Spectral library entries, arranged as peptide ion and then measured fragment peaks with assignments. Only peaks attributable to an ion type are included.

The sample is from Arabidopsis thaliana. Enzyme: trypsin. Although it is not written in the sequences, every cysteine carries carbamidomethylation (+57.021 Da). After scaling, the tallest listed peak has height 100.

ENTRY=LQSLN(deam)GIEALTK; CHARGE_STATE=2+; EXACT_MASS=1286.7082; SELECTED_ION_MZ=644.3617
m/z;Int.;ion
147.113;8;y1+
214.158;4;a2+
225.123;14;b2-NH3+
242.150;45;b2+
248.161;7;y2+
311.170;13;b3-H2O+
329.182;17;b3+
424.256;9;b4-H2O+
432.278;8;y4+
561.326;13;y5+
578.811;15;y11-H2O++
731.430;19;y7+
846.452;77;y8+
959.543;21;y9+
1046.571;100;y10+
1157.607;13;y11-NH3+
P(correct): 99%